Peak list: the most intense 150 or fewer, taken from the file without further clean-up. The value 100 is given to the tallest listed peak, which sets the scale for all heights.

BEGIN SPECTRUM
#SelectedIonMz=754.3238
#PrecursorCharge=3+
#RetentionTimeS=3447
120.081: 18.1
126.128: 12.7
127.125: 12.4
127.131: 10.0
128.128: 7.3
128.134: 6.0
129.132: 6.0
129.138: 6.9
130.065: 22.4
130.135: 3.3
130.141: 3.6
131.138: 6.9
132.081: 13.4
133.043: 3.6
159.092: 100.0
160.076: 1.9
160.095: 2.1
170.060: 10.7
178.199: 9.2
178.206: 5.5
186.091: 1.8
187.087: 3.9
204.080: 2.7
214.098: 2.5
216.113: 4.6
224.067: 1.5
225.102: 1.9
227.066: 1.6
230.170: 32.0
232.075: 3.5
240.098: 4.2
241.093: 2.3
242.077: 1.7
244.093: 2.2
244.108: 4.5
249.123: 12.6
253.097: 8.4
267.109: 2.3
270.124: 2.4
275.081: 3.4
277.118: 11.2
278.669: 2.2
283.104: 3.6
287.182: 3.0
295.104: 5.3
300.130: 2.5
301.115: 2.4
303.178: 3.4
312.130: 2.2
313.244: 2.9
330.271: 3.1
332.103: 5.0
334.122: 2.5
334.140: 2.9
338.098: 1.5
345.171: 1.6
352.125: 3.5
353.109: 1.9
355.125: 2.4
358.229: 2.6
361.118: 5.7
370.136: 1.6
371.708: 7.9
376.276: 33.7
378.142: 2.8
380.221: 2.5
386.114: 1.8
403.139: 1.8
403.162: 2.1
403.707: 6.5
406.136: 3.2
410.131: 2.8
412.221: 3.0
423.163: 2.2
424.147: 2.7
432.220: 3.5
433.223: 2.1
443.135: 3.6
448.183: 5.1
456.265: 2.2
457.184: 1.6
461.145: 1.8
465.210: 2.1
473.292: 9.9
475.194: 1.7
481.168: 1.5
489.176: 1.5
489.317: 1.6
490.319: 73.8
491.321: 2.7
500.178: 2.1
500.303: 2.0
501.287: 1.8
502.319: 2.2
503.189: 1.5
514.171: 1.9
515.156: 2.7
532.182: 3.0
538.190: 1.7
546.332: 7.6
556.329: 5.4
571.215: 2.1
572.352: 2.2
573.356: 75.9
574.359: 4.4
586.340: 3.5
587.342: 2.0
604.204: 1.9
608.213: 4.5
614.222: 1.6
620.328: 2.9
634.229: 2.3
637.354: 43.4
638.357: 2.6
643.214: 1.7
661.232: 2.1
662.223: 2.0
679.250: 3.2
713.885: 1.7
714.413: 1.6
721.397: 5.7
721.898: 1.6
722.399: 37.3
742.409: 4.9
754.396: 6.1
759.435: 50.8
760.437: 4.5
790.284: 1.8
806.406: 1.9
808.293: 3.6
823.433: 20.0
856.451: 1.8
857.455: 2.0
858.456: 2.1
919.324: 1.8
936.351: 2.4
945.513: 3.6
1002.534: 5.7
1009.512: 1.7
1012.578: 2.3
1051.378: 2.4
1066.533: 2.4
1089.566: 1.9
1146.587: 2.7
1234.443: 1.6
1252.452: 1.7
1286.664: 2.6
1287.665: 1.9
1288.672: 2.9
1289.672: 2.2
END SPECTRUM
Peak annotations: 376.28 is y1 | 490.32 is y2 | 637.35 is y3 | 823.43 is y4 | 412.22 is y4++ | 1009.51 is y5 | 1066.53 is y6 | 277.12 is b2 | 334.14 is b3 | 448.18 is b4 | 608.21 is b5 | 679.25 is b6 | 808.29 is b7 | 936.35 is b8 | 1051.38 is b9 | 1252.45 is b12 | 473.29 is y2-NH3 | 573.36 is y3-CH4SO | 620.33 is y3-NH3 | 759.44 is y4-CH4SO | 806.41 is y4-NH3 | 380.22 is y4-CH4SO++ | 403.71 is y4-NH3++ | 945.51 is y5-CH4SO | 1002.53 is y6-CH4SO | 1089.57 is y7-CH4SO | 1146.59 is y8-CH4SO | 662.22 is b6-NH3 | 790.28 is b7-H2O | 919.32 is b8-NH3 | 1234.44 is b12-H2O | 249.12 is a2 | 204.08 is internal C(+57.02)A-CO | 216.11 is internal GW-CO | 232.08 is internal C(+57.02)A | 244.09 is internal QD | 244.11 is internal GW | 275.08 is internal NC(+57.02) | 283.10 is internal EGN-H2O | 301.12 is internal EGN | 332.10 is internal GNC(+57.02) | 334.12 is internal WM(+15.99) | 361.12 is internal C(+57.02)AE | 403.14 is internal GNC(+57.02)A | 461.15 is internal EGNC(+57.02) | 489.18 is internal C(+57.02)AEQ | 120.08 is imm. F | 133.04 is imm. C(cam) | 159.09 is imm. W | 230.17 is tag ion | 126.13 is tag reporter | 127.13 is tag reporter | 127.13 is tag reporter | 128.13 is tag reporter | 128.13 is tag reporter | 129.13 is tag reporter | 129.14 is tag reporter | 130.14 is tag reporter | 130.14 is tag reporter | 131.14 is tag reporter | 160.10 is imm. W isotope | 491.32 is y2 isotope | 574.36 is y3-CH4SO isotope | 638.36 is y3 isotope | 760.44 is y4-CH4SO isotope
Peptide candidates: {"FEGNC(+57.02)AEQDGSGWWM(+15.99)NK(+229.16)": "confident, 99%"}
Elemental formula: C94[13C]4H138N25[15N]O32S2
Error: -0.9 ppm
Matched intensity: 69%
Precursor neutral mass: 2259.950 Da

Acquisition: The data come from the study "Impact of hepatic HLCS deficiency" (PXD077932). Taxonomy: Mus musculus. Enzymatic digestion was performed using trypsin. Spectra were acquired by HCD fragmentation; the instrument was Orbitrap Fusion Lumos.